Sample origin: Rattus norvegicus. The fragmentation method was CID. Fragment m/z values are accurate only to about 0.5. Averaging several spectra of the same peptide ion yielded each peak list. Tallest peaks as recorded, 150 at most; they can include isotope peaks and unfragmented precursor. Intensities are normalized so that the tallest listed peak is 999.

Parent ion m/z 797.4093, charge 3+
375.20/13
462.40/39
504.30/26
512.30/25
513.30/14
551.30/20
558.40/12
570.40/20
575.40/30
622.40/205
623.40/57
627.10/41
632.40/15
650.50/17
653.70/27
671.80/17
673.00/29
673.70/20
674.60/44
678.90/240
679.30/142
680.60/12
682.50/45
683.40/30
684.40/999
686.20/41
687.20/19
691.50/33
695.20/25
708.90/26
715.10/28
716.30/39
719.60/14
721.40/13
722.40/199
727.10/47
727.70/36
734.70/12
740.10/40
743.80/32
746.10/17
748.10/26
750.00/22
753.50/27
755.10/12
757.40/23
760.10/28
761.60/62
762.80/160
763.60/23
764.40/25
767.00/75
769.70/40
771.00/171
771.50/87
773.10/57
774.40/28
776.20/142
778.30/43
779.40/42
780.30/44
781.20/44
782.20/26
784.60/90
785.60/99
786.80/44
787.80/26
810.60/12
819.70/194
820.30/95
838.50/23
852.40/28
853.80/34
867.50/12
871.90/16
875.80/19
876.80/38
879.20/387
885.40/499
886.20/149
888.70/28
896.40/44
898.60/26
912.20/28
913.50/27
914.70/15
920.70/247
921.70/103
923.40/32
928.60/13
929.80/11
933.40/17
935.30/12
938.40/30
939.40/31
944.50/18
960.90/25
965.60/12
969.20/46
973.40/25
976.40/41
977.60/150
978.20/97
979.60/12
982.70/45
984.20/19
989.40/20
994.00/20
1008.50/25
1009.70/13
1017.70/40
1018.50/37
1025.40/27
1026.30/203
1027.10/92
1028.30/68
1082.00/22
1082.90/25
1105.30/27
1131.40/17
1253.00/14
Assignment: Q(-17.03)DLPNAMNAAEITDKLGLHSLR [confident]
Calculated mass: 2389.2060 Da; Backbone bonds with an ion: 9 of 21
Labelled peaks: 512.30 = y4; 551.30 = b5; 622.40 = b6; 623.40 = b6 isotope; 684.40 = y19(3+); 722.40 = y20(3+); 762.80 = y14(2+); 819.70 = y15(2+); 885.40 = y16(2+); 920.70 = y17(2+); 938.40 = b9; 977.60 = y18(2+); 1026.30 = y19(2+)